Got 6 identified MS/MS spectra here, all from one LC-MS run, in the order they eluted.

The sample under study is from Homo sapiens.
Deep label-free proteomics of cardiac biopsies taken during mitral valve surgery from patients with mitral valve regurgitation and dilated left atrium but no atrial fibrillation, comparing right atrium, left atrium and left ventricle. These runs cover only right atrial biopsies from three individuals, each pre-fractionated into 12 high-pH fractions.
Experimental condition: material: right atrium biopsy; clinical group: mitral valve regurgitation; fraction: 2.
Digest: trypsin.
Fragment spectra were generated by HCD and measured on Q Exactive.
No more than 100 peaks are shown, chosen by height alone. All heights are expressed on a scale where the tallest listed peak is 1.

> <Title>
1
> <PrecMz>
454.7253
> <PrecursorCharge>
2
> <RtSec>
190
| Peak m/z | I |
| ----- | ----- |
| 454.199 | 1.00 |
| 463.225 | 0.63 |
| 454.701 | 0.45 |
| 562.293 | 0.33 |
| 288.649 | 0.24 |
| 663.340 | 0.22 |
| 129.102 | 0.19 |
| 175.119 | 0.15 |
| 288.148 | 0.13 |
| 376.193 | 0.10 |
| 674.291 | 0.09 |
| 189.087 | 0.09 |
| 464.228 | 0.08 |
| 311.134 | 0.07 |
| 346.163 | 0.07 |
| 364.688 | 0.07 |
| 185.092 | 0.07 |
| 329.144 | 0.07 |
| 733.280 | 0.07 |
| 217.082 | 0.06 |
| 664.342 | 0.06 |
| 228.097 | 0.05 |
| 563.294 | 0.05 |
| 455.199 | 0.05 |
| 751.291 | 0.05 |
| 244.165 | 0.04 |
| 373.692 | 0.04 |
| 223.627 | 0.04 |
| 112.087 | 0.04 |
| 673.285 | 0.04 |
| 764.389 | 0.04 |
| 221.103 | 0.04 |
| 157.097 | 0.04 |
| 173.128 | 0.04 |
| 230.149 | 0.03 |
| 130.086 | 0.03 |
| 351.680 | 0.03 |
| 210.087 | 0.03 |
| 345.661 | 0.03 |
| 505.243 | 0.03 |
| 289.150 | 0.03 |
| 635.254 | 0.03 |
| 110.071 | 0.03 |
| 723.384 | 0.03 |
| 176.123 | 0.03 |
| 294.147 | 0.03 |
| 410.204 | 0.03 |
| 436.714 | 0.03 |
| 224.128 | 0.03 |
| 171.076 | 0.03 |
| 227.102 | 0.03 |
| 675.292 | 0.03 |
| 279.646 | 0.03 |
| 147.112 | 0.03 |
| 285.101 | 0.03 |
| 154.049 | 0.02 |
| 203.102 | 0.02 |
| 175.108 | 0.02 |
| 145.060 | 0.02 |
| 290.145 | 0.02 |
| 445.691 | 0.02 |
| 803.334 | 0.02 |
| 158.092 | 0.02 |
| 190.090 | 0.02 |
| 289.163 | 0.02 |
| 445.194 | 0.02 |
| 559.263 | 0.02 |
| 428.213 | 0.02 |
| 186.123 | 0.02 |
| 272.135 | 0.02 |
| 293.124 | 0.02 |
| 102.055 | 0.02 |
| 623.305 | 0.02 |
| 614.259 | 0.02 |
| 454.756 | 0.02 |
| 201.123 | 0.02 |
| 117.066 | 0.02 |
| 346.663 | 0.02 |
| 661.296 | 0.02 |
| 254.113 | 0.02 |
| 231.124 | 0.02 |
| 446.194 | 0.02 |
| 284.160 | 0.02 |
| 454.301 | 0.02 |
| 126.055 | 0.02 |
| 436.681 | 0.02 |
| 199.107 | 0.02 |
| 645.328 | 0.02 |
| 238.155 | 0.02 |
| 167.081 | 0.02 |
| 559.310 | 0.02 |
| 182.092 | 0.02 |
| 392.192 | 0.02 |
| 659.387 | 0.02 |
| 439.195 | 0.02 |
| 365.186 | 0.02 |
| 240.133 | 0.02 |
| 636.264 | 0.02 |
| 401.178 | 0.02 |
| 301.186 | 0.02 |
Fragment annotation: 175.119 [y1 +R], 289.163 [y3 +GG], 376.193 [y4 +S], 463.225 [y5 +S], 562.293 [y6 +V], 663.340 [y7 +T], 764.389 [y8 +T], 145.060 [b2 +GS], 158.092 [y1-NH3], 272.135 [y3-NH3], 645.328 [y7-H2O], 373.692 [y8-H2O(2+)], 228.097 [b3-H2O], 329.144 [b4-H2O], 428.213 [b5-H2O], 117.066 [a2], 171.076 [int(ST-H2O)], 173.128 [int(TV-CO)], 175.108 [int(TT-CO)], 185.092 [int(TT-H2O)], 189.087 [int(ST)], 201.123 [int(TV)], 203.102 [int(TT)], 112.087 [immonium R-NH3], 176.123 [y1 M+1], 190.090 [int(ST) M+1], 464.228 [y5 M+1], 563.294 [y6 M+1], 664.342 [y7 M+1]
Likeliest peptide: GSTTVSSGGR, probability 99%
Modifications: none
Protein's organism: Homo sapiens

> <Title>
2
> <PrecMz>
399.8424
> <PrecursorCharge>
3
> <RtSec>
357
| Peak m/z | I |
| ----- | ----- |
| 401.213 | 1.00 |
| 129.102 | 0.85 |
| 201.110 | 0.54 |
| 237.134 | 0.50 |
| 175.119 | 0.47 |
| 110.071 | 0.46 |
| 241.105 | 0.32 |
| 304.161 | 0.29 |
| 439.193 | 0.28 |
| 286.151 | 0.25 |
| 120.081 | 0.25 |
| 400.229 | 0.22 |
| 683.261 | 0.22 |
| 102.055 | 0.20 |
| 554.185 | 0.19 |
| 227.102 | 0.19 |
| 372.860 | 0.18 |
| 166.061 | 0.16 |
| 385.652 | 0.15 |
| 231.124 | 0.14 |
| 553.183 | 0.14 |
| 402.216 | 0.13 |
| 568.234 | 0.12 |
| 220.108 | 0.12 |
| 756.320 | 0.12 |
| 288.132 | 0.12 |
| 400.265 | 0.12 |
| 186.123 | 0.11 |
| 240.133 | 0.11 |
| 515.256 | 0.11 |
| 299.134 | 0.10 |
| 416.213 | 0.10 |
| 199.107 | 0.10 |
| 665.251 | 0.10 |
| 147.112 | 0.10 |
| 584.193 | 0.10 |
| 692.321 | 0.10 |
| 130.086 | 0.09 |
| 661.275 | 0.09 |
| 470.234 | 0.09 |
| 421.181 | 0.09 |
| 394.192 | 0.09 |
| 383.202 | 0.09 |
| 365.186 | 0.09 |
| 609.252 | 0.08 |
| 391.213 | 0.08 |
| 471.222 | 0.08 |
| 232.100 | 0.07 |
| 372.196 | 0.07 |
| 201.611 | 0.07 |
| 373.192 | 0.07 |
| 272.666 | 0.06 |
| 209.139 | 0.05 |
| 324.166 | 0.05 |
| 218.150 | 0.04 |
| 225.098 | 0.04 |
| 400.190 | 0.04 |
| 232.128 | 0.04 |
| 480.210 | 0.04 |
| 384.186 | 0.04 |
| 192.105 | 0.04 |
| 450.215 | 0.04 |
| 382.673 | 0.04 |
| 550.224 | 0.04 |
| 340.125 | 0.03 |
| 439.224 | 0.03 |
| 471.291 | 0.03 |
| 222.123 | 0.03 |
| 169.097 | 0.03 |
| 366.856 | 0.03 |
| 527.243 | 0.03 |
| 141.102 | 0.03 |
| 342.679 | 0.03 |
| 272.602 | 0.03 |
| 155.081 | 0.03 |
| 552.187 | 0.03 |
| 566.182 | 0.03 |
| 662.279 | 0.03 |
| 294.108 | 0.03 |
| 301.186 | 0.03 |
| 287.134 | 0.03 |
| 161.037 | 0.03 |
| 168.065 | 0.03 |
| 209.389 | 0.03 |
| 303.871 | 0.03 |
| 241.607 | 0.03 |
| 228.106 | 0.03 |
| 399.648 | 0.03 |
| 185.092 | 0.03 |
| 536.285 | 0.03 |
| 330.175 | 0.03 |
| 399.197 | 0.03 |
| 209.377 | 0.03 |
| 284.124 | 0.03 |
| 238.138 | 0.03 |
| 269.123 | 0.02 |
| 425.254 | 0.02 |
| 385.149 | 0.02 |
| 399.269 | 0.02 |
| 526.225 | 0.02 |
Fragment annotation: 175.119 [y1 +R], 304.161 [y2 +E], 201.110 [y3(2+) +P], 515.256 [y4 +N], 237.134 [b2 +VH], 324.166 [b3 +S], 439.193 [b4 +D], 568.234 [b5 +E], 683.261 [b6 +D], 286.151 [y2-H2O], 287.134 [y2-NH3], 383.202 [y3-H2O], 384.186 [y3-NH3], 192.105 [y3-H2O(2+)], 421.181 [b4-H2O], 550.224 [b5-H2O], 665.251 [b6-H2O], 209.139 [a2], 340.125 [int(HSD)], 102.055 [immonium E], 110.071 [immonium H], 201.611 [y3(2+) M+1], 238.138 [b2 M+1]
Likeliest peptide: VHSDEDNPER, probability 99%
Modifications: none
Protein's organism: Homo sapiens

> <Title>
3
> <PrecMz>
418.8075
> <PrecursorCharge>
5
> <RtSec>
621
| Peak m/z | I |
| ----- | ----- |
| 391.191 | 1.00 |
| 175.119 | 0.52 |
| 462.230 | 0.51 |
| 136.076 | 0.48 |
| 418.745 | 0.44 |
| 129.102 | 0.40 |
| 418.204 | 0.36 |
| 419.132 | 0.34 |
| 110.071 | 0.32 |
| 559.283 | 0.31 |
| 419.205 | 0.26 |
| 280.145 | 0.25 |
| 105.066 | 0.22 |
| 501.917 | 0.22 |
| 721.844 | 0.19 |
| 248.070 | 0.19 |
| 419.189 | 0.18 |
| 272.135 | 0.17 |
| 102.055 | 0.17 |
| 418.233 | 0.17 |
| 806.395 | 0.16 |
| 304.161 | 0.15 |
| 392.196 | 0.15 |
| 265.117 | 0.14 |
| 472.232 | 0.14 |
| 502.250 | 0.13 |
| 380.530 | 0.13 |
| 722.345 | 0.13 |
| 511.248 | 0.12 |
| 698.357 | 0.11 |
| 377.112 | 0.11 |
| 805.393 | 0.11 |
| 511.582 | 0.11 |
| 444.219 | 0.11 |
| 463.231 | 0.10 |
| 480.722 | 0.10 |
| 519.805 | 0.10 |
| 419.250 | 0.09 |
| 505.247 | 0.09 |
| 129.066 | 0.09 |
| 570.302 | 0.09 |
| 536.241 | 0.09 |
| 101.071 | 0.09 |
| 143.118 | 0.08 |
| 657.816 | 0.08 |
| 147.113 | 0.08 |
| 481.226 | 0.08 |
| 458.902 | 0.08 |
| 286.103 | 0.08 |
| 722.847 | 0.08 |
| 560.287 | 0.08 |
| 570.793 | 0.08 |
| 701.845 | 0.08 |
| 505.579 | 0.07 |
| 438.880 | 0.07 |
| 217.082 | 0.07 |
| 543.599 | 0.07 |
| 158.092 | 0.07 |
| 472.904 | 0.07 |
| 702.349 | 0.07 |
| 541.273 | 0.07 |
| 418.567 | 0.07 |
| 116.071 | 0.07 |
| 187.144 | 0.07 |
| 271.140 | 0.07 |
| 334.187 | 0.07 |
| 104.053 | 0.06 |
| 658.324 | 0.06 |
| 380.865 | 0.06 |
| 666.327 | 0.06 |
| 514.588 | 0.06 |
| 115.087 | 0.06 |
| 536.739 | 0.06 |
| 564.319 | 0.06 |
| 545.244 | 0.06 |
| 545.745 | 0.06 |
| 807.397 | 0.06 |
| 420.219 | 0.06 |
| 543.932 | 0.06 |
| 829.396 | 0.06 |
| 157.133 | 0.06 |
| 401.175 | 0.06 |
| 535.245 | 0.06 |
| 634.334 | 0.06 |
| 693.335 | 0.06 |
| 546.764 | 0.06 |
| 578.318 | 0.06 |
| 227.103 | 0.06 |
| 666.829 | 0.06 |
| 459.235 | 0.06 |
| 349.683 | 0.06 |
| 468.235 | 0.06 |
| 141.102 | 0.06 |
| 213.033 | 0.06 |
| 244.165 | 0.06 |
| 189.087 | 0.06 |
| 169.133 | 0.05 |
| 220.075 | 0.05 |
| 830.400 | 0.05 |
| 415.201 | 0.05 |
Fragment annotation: 175.119 [y1 +R], 304.161 [y2 +E], 391.191 [y3 +S], 462.230 [y4 +A], 559.283 [y5 +P], 280.145 [y5(2+)], 444.219 [y9(2+)], 248.070 [b2 +SC(cam)], 377.112 [b3 +E], 666.327 [b12(2+)], 701.845 [b13(2+) +A], 468.235 [b13(3+)], 511.248 [b14(3+) +E], 543.599 [b15(3+) +P], 158.092 [y1-NH3], 541.273 [y5-H2O], 271.140 [y5-H2O(2+)], 480.722 [b8-H2O(2+)], 657.816 [b12-NH3(2+)], 693.335 [b13-NH3(2+)], 220.075 [a2], 415.201 [prec-H2O(5+)], 101.071 [int(AG-CO)], 129.066 [int(AG)], 189.087 [int(SE-CO)], 217.082 [int(SE)], 227.103 [int(EP)], 102.055 [immonium E], 136.076 [immonium Y], 392.196 [y3 M+1], 463.231 [y4 M+1], 481.226 [b8-H2O(2+) M+1], 511.582 [b14(3+) M+1], 543.932 [b15(3+) M+1], 560.287 [y5 M+1], 666.829 [b12(2+) M+1], 702.349 [b13(2+) M+1]
Likeliest peptide: SC(cam)EYKGRPPKAGAEPASER, probability 99%
Modifications: carbamidomethylation on C2

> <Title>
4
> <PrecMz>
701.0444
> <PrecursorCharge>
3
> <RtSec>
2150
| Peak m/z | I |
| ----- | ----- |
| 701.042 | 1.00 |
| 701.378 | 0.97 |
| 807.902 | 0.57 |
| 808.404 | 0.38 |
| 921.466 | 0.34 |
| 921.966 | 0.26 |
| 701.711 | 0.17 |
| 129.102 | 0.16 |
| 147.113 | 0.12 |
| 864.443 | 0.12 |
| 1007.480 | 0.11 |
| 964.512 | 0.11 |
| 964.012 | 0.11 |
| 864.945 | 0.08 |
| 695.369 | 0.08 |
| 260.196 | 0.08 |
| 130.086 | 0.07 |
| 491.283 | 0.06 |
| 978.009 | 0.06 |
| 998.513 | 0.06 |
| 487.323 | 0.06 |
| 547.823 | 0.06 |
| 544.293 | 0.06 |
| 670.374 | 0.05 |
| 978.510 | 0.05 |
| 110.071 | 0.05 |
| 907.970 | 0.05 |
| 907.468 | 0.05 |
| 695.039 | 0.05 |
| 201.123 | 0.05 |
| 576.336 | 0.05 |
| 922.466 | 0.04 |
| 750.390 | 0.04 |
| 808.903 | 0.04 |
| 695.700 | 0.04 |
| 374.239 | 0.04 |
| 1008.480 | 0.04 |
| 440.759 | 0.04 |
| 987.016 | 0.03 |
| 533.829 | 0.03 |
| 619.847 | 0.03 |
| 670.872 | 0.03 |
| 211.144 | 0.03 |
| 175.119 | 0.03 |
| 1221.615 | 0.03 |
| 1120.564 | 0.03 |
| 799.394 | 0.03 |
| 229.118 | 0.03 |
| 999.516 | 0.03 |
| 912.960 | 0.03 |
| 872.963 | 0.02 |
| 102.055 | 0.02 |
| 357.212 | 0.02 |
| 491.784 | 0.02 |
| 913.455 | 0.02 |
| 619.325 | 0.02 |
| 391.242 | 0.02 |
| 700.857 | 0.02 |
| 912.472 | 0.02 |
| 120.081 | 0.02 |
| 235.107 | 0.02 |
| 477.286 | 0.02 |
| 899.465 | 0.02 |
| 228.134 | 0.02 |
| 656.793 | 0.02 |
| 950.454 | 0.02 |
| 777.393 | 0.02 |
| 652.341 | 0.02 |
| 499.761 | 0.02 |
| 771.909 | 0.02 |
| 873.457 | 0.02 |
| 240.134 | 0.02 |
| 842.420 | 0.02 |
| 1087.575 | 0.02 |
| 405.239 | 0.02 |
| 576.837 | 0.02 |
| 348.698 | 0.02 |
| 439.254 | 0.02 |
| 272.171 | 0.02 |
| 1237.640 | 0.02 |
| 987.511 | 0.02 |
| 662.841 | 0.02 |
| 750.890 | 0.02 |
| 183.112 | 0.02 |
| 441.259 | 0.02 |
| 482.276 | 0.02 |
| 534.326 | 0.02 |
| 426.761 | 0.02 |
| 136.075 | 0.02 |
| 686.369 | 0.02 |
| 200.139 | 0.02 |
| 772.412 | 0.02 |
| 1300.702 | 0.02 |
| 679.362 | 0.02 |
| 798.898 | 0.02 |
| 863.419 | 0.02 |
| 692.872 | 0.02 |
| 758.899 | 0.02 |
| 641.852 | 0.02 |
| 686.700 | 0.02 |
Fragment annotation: 147.113 [y1 +K], 260.196 [y2 +L], 374.239 [y3 +N], 487.323 [y4 +L], 863.419 [y7 +TC(cam)D], 950.454 [y8 +S], 1007.480 [y9 +G], 1120.564 [y10 +I], 1221.615 [y11 +T], 348.698 [b6(2+)], 405.239 [b7(2+) +I], 440.759 [b8(2+) +A], 491.283 [b9(2+) +T], 547.823 [b10(2+) +I], 576.336 [b11(2+) +G], 619.847 [b12(2+) +S], 670.374 [b13(2+) +T], 750.390 [b14(2+) +C(cam)], 807.902 [b15(2+) +D], 864.443 [b16(2+) +L], 921.466 [b17(2+) +N], 978.009 [b18(2+) +L], 129.102 [y1-H2O], 130.086 [y1-NH3], 357.212 [y3-NH3], 964.012 [y18-H2O(2+)], 679.362 [b6-NH3], 482.276 [b9-H2O(2+)], 798.898 [b15-H2O(2+)], 799.394 [b15-NH3(2+)], 912.960 [b17-NH3(2+)], 695.039 [prec-H2O(3+)], 695.369 [prec-NH3(3+)], 701.042 [prec(3+)], 183.112 [int(SI-H2O)], 200.139 [int(LN-CO)], 201.123 [int(SI)], 228.134 [int(LN)], 229.118 [int(DL)], 441.259 [b8(2+) M+1], 491.784 [b9(2+) M+1], 576.837 [b11(2+) M+1], 670.872 [b13(2+) M+1], 695.700 [prec-NH3(3+) M+1], 701.378 [prec(3+) M+1], 701.711 [prec(3+) M+2], 750.890 [b14(2+) M+1], 808.404 [b15(2+) M+1], 808.903 [b15(2+) M+2], 864.945 [b16(2+) M+1], 913.455 [b17-NH3(2+) M+1], 921.966 [b17(2+) M+1], 922.466 [b17(2+) M+2], 964.512 [y18-H2O(2+) M+1], 978.510 [b18(2+) M+1], 1008.480 [y9 M+1]
Likeliest peptide: RRQAPSIATIGSTC(cam)DLNLK, probability 99%
Modifications: carbamidomethylation on C14
Protein's organism: Homo sapiens

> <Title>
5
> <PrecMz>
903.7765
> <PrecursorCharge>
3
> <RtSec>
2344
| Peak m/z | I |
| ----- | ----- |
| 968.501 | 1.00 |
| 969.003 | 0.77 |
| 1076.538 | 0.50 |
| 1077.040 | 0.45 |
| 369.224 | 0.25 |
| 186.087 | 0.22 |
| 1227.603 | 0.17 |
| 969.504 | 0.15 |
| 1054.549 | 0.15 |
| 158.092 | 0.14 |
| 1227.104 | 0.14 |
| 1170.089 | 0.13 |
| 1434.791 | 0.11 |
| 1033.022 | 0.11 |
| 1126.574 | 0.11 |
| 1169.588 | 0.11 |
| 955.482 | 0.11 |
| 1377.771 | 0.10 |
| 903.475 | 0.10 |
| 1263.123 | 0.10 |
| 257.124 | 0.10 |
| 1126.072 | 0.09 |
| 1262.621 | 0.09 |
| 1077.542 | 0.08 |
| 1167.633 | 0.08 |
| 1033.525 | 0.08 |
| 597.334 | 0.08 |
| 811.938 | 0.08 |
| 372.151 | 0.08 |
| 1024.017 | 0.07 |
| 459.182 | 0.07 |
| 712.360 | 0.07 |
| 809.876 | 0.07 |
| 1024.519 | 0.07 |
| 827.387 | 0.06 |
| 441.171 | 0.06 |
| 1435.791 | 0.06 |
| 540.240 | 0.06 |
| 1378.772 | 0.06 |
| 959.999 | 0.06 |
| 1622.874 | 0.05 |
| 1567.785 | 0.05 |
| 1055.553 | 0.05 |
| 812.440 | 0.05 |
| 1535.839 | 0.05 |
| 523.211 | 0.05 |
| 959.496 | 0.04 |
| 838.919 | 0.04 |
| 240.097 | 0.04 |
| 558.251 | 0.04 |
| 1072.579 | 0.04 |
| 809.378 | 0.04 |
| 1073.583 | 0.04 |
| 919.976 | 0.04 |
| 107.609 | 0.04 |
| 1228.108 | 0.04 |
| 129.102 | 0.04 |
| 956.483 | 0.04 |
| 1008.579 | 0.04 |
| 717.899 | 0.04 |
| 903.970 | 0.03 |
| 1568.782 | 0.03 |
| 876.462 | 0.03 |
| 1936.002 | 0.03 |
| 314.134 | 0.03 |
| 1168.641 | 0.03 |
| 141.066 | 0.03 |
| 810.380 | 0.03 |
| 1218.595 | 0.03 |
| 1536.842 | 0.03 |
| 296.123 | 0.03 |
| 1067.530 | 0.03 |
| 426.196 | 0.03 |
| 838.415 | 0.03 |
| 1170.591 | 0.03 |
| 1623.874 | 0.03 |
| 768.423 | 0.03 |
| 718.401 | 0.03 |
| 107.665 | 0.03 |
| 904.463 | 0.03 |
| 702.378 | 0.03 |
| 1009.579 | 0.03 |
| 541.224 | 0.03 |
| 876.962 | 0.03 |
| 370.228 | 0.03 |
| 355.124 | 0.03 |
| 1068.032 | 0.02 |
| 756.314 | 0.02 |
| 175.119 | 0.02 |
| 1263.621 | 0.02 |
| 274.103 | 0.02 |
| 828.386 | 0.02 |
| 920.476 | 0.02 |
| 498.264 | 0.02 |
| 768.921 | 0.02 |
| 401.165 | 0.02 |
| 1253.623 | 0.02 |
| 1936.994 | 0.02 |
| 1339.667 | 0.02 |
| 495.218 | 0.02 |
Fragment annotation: 175.119 [y1 +R], 369.224 [y3 +PP], 498.264 [y4 +E], 597.334 [y5 +V], 712.360 [y6 +D], 827.387 [y7 +D], 955.482 [y8 +K], 1054.549 [y9 +V], 1167.633 [y10 +I], 1377.771 [y12 +PI], 1434.791 [y13 +G], 717.899 [y13(2+)], 1535.839 [y14 +T], 768.423 [y14(2+)], 1622.874 [y15 +S], 811.938 [y15(2+)], 876.462 [y16(2+) +E], 919.976 [y17(2+) +S], 1936.002 [y18 +P], 968.501 [y18(2+)], 1033.022 [y19(2+) +E], 1076.538 [y20(2+) +S], 1126.072 [y21(2+) +V], 1169.588 [y22(2+) +S], 1227.104 [y23(2+) +D], 1262.621 [y24(2+) +A], 186.087 [b2 +NA], 257.124 [b3 +A], 372.151 [b4 +D], 459.182 [b5 +S], 558.251 [b6 +V], 809.378 [y7-H2O], 959.496 [y18-H2O(2+)], 1024.017 [y19-H2O(2+)], 1067.530 [y20-H2O(2+)], 1253.623 [y24-H2O(2+)], 240.097 [b3-NH3], 355.124 [b4-NH3], 441.171 [b5-H2O], 540.240 [b6-H2O], 541.224 [b6-NH3], 756.314 [b8-H2O], 158.092 [a2], 274.103 [int(ADS)], 296.123 [int(SEP-H2O)], 314.134 [int(SEP)], 401.165 [int(SEPS)], 370.228 [y3 M+1], 718.401 [y13(2+) M+1], 768.921 [y14(2+) M+1], 810.380 [y7-H2O M+1], 812.440 [y15(2+) M+1], 828.386 [y7 M+1], 876.962 [y16(2+) M+1], 920.476 [y17(2+) M+1], 956.483 [y8 M+1], 959.999 [y18-H2O(2+) M+1], 969.003 [y18(2+) M+1], 969.504 [y18(2+) M+2], 1024.519 [y19-H2O(2+) M+1], 1033.525 [y19(2+) M+1], 1055.553 [y9 M+1], 1068.032 [y20-H2O(2+) M+1], 1077.040 [y20(2+) M+1], 1077.542 [y20(2+) M+2], 1126.574 [y21(2+) M+1], 1168.641 [y10 M+1], 1170.089 [y22(2+) M+1], 1170.591 [y22(2+) M+2], 1227.603 [y23(2+) M+1], 1228.108 [y23(2+) M+2], 1263.123 [y24(2+) M+1], 1263.621 [y24(2+) M+2], 1378.772 [y12 M+1], 1435.791 [y13 M+1], 1536.842 [y14 M+1], 1623.874 [y15 M+1], 1936.994 [y18 M+1]
Likeliest peptide: NAADSVSEPSESTGPIIVKDDVEPPR, probability 99%
Modifications: none
Protein's organism: Homo sapiens

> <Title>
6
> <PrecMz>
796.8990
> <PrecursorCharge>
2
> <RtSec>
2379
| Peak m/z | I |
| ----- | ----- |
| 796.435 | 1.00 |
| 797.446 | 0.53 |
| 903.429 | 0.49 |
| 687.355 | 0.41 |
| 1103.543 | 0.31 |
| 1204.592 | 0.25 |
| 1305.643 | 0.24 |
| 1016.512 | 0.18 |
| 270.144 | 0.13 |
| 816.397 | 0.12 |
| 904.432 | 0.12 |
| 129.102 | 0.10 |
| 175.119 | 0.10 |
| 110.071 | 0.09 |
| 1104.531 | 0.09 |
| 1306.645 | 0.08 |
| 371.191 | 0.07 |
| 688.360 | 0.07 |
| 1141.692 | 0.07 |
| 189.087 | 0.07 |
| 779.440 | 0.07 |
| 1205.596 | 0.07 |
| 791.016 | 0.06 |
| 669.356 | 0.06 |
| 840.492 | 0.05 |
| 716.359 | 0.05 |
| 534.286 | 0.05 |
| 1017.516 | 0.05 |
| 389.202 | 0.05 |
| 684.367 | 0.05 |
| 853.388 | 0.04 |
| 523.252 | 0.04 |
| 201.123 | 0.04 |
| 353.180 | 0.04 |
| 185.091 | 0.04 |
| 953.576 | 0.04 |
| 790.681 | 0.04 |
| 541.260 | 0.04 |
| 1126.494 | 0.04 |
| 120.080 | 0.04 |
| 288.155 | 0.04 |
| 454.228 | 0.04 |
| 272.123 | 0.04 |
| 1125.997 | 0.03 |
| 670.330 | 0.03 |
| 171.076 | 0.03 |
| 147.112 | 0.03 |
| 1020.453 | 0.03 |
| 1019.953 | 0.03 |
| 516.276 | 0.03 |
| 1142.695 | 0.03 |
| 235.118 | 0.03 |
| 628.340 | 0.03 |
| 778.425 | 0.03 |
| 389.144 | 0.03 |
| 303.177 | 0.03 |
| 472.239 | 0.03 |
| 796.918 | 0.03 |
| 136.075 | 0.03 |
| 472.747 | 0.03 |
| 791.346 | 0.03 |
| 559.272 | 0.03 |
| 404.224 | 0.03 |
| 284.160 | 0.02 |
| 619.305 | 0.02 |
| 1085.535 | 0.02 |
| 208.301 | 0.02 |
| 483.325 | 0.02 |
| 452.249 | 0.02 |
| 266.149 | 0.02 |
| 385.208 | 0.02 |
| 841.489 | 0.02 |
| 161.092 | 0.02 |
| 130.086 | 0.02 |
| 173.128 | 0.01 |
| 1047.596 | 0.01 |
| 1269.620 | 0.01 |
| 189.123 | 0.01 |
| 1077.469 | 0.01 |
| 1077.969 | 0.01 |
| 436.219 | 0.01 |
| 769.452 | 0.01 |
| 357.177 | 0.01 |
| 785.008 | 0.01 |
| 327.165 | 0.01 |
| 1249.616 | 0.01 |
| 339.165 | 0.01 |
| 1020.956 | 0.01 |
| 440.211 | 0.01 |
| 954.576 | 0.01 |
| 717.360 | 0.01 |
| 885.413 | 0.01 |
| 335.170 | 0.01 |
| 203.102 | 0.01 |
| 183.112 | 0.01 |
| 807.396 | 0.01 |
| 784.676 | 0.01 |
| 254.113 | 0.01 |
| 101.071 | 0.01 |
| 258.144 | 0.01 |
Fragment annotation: 175.119 [y1 +R], 303.177 [y2 +Q], 404.224 [y3 +T], 687.355 [y5 +PW], 816.397 [y6 +E], 903.429 [y7 +S], 1016.512 [y8 +I], 1103.543 [y9 +S], 1204.592 [y10 +T], 1305.643 [y11 +T], 189.087 [b2 +TS], 288.155 [b3 +V], 389.202 [b4 +T], 670.330 [y5-NH3], 885.413 [y7-H2O], 1085.535 [y9-H2O], 171.076 [b2-H2O], 270.144 [b3-H2O], 371.191 [b4-H2O], 472.239 [b5-H2O], 559.272 [b6-H2O], 161.092 [a2], 173.128 [int(VT-CO)], 183.112 [int(VT-H2O)], 185.091 [int(TT-H2O)], 201.123 [int(VT)], 203.102 [int(TT)], 101.071 [immonium Q], 688.360 [y5 M+1], 904.432 [y7 M+1], 1017.516 [y8 M+1], 1205.596 [y10 M+1], 1306.645 [y11 M+1]
Likeliest peptide: TSVTTSISEPWTQR, probability 99%
Modifications: none
Protein's organism: Homo sapiens